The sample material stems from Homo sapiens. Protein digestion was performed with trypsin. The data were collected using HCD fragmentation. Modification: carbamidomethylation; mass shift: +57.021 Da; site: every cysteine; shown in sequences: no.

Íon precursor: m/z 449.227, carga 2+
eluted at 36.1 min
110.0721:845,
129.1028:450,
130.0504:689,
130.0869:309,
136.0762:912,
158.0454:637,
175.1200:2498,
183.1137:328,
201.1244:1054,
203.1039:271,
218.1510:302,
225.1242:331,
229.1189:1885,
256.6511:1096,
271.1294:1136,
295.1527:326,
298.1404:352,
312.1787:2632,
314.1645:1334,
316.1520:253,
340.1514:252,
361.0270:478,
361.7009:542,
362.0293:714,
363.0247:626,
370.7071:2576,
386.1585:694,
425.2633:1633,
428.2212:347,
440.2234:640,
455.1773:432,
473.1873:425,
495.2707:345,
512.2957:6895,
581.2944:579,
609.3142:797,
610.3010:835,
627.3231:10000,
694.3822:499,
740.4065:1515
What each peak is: 175.1200 y1, 312.1787 y2, 425.2633 y3, 512.2957 y4, 256.6511 y4^2+, 627.3231 y5, 314.1645 y5^2+, 740.4065 y6, 370.7071 y6^2+, 158.0454 b1, 271.1294 b2, 386.1585 b3, 473.1873 b4, 295.1527 y2-NH3, 495.2707 y4-NH3, 609.3142 y5-H2O, 610.3010 y5-NH3, 361.7009 y6-H2O^2+, 455.1773 b4-H2O, 130.0504 a1, 440.2234 precursor-H2O^2+, 183.1137 internal SL-H2O, 201.1244 internal SL, 229.1189 internal LD, 298.1404 internal LDS-H2O, 316.1520 internal LDS, 110.0721 immonium H
Likeliest peptide: [Acetyl]-DLDSLHR (prob. 0.99)
PTMs: acetylation on the N-terminus; Matched intensity: 87%; From protein: Thioredoxin domain-containing protein 5 (TXNDC5, Q8NBS9); Location: 416-422; Precursor neutral mass: 896.439 Da; Order not shown by the fragments: none